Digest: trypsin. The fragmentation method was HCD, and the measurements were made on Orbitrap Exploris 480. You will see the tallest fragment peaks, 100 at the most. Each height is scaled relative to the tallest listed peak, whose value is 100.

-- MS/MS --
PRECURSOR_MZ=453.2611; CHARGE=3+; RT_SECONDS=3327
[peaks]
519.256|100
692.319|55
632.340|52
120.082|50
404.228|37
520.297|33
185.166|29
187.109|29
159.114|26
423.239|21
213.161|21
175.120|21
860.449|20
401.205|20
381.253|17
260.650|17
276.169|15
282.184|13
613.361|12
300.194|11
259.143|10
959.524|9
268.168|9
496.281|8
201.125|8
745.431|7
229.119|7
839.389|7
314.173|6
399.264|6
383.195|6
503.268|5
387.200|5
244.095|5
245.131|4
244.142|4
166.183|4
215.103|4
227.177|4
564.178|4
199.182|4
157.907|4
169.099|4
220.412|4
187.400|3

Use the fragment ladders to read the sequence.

Precursor m/z 453.2611 at 3+ works out to 1356.761 Da neutral mass.

The y series goes from the C-terminus, and its starting value is water plus a proton (19.018):
y1 175.120: +156.102 = R
y2 276.169: +101.049 = T
y3 404.228: +128.059 = Q
y4 519.256: +115.028 = D
y5 632.340: +113.084 = L/I
y6 745.431: +113.091 = L/I
y7 860.449: +115.018 = D
y8 959.524: +99.075 = V
How far from the last y ion to MH+? 398.24 = a stretch that the mass alone does not identify

b fragments, read from the N-terminus, starting with one proton (1.007):
b2 213.161: +212.154 = a gap, perhaps L/I + V
b3 300.194: +87.033 = S
b4 399.264: +99.070 = V
b6 613.361: +214.097 = a gap, perhaps D + V

Putting the steps together: [gap 212.154]SVVDLLDQTR. This is not a full sequence. I and L are not distinguished.

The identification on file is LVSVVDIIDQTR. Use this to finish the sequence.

212.154: LV, 212.152 by calculation
Whole peptide: calculated 1356.761 Da, measured 1356.761.

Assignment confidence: confident, 99%
Ion assignments: int(VS-CO) 159.114, int(VS-H2O) 169.099, y(1) 175.120, a(2) 185.166, int(VS) 187.109, int(II-CO) 199.182, int(DI-CO) 201.125, b(2) 213.161, int(VD) 215.103, int(II) 227.177, int(DI) 229.119, int(DQ) 244.095, y(2)-NH3 259.143, y(2) 276.169, b(3)-H2O 282.184, b(3) 300.194, int(VVD) 314.173, b(4)-H2O 381.253, y(3)-NH3 387.200, b(4) 399.264, int(SVVD) 401.205, y(3) 404.228, y(4) 519.256, b(6) 613.361, y(5) 632.340, y(6) 745.431, y(7) 860.449, y(8) 959.524